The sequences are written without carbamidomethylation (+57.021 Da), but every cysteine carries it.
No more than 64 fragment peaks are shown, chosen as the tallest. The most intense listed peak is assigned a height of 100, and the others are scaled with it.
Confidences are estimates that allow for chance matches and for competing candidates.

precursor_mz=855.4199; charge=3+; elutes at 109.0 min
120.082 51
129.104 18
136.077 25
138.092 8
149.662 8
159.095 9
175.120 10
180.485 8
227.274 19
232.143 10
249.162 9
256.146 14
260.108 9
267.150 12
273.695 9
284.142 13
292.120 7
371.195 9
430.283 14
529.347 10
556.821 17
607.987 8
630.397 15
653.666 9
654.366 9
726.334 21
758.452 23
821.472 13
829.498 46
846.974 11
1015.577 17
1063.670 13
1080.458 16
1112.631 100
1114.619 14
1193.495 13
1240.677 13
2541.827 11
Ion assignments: y1 175.12 | y2 232.14 | y4 430.28 | y5 529.35 | y6 630.40 | y7 758.45 | y8 829.50 | y9 1015.58 | y10 1112.63 | y10^2+ 556.82 | y11 1240.68 | b9 1080.46 | b10 1193.50 | a2 267.15 | internal-PW-CO 256.15 | internal-MQ 260.11 | internal-PW 284.14 | imm F 120.08 | imm Y 136.08 | imm W 159.10
Sequence: FFDYGSFSEIMQPWAQTVVVGR
Reliability: 99%
Competing matches: none
PTMs: none; Formula: C120H170N28O33S; Theoretical neutral mass: 2563.2206 Da; Cleavages seen: 12 of 21; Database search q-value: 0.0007

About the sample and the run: The biological material was derived from Homo sapiens. The sample: material: RNA pull-down eluate; treatment: bait: biotinylated sense HILPS RNA. Protease for the digest: trypsin. MS instrument: Q Exactive | fragmentation: HCD.